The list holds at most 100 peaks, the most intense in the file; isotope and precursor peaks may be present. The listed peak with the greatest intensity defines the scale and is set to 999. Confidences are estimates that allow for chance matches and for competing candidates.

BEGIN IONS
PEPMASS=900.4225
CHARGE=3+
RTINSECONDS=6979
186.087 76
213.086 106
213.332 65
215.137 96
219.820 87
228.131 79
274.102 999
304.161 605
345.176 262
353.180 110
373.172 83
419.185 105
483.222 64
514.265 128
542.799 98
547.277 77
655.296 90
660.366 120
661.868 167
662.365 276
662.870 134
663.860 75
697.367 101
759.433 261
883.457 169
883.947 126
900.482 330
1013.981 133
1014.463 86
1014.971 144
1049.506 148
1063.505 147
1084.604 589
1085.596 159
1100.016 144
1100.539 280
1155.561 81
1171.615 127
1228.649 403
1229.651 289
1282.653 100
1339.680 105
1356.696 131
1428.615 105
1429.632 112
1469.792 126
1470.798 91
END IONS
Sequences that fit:
1) TGDVQTASYC(+57.02)M(+15.99)LQGSPLDVLKDER | 99%
Formula: C112H183N31O42S2
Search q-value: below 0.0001
Protein: GATOR2 complex protein MIOS (Mios, Q8VE19)
Position in protein: 669-692
Measured neutral mass: 2698.246 Da
Labelled peaks: 186.087 (int(QG)), 228.131 (int(VQ)), 274.102 (b3), 304.161 (y2), 345.176 (a4), 373.172 (b4), 419.185 (y3), 483.222 (b5-H2O), 542.799 (y9++), 547.277 (y4), 655.296 (b7-H2O), 660.366 (y5), 759.433 (y6), 1013.981 (y17++), 1049.506 (y18++), 1084.604 (y9), 1100.016 (y19++), 1155.561 (y20-NH3++), 1171.615 (y10), 1228.649 (y11), 1229.651 (y11 M+1), 1339.680 (y12-NH3), 1356.696 (y12), 1469.792 (y13), 1470.798 (y13 M+1)

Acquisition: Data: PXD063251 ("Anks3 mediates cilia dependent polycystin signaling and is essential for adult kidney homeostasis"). In terms of species, the sample is from Mus musculus. Sample details: strain: Pkd1 flox/flox; Pax8rtTA; TetOCre; material: primary kidney cell culture; extract: anti-Anks3 immunoprecipitate, 75 kDa gel band. The sample was digested using trypsin. Tandem mass spectra were obtained on Q Exactive Plus.